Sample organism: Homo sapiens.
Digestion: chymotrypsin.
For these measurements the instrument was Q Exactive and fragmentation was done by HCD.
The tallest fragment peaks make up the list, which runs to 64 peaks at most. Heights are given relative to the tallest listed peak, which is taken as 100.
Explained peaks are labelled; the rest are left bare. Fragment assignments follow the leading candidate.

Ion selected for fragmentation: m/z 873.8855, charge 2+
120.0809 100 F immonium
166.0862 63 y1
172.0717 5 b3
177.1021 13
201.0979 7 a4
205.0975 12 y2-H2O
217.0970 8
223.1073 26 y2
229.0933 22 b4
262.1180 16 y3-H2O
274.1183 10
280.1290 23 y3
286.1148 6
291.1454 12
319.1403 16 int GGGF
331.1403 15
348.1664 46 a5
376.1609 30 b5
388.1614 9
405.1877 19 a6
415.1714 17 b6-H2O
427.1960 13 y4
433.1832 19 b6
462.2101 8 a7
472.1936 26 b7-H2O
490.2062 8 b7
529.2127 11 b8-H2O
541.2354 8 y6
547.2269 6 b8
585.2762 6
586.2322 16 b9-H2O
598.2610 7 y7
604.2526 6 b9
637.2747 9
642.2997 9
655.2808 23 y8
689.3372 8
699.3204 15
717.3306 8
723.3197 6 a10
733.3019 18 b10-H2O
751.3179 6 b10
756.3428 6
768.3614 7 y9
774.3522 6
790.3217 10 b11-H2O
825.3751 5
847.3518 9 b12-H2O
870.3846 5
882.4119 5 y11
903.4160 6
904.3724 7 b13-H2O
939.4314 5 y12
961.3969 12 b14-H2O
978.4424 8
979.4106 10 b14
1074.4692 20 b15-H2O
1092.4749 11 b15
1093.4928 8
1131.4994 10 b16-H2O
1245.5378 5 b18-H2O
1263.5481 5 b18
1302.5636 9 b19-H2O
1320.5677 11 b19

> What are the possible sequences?
GGGGFGGGGFGGGGIGGGGFGGF [99%]